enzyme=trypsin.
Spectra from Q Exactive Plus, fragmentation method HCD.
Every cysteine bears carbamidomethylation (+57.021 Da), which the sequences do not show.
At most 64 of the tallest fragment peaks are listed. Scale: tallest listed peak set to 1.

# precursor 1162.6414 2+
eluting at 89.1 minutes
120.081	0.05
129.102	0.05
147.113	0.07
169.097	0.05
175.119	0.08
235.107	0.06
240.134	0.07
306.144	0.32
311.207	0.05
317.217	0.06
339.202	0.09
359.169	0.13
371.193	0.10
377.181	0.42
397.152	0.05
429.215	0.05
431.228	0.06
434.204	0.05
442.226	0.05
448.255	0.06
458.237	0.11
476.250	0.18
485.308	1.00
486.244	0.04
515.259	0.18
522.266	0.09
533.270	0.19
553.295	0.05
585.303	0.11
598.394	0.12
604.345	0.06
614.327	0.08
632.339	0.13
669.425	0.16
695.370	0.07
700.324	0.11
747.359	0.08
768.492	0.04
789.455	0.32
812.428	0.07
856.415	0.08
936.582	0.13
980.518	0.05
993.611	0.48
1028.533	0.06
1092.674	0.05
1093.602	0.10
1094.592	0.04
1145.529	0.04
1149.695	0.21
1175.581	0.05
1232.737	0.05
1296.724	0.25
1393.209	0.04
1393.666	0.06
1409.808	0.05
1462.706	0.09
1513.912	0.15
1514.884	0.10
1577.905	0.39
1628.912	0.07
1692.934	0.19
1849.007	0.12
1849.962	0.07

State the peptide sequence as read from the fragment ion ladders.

Precursor neutral mass is 2323.268 Da (m/z 1162.6414, charge state 2+).

With water plus a proton (19.018) as the starting point, the y ladder from the C-terminus reads:
y1 147.113: +128.095 = K
y3 317.217: +170.104 = possibly A + V, or G + L/I
y5 485.308: +168.091 = possibly A + P
y6 598.394: +113.086 = L/I
y7 669.425: +71.031 = A
y8 768.492: +99.067 = V
y10 936.582: +168.090 = possibly A + P
y11 993.611: +57.029 = G
y12 1092.674: +99.063 = V
y13 1149.695: +57.021 = G
y14 1296.724: +147.029 = M(+15.99)
y15 1409.808: +113.084 = L/I
y17 1577.905: +168.097 = possibly A + P
y18 1692.934: +115.029 = D
y20 1849.007: +156.073 = possibly G + V
From the end of the y ladder to the whole peptide (MH+): 475.27 = a gap, left open

b series, reading in from the N-terminus, initial value a proton (1.007):
b2 235.107: +234.100 = possibly A + Y, or F + S, or H + P
b3 306.144: +71.037 = A
b4 377.181: +71.037 = A
b5 476.250: +99.069 = V
b6 533.270: +57.020 = G
b7 632.339: +99.069 = V
b8 747.359: +115.020 = D
b 1028.533: +281.174 = a gap, left open
b 1175.581: +147.048 = M(+15.99)

Sequence with mass gaps: {234.100}AAVGVD{168.097}LM[+15.9949]GVG{168.090}VAL{168.091}{170.104}K. Read L as L or I.

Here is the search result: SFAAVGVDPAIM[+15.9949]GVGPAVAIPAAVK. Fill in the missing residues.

The gap of 234.100 is SF, calculated 234.100.
The gap of 168.097 is PA, calculated 168.090.
The gap of 168.090 is PA, calculated 168.090.
The gap of 168.091 is PA, calculated 168.090.
The gap of 170.104 is AV, calculated 170.106.
Its calculated mass is 2323.261 Da, and the precursor gives 2323.268.

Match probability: 99%
Fragment matches:
mz,ion
485.308,y5
993.611,y11
377.181,b4
1577.905,y17
789.455,y17²⁺
306.144,b3
1296.724,y14
1149.695,y13
533.270,b6
1692.934,y18
476.250,b5
515.259,b6-H2O
669.425,y7
1513.912,y17-CH4SO
632.339,b7
359.169,b4-H2O
936.582,y10
1849.007,y20
598.394,y6
585.303,int(PAIM[+15.9949]GV)
458.237,b5-H2O
371.193,int(VGVD)
339.202,int(PAVA)
614.327,b7-H2O
747.359,b8
147.113,y1
240.134,int(PAA)
1028.533,b11
235.107,b2
448.255,a5
317.217,y3
604.345,a7
429.215,int(PAIM[+15.9949])
1232.737,y14-CH4SO
129.102,y1-H2O
1409.808,y15
1175.581,b12
1092.674,y12
120.081,imm(F)
169.097,int(PA)
768.492,y8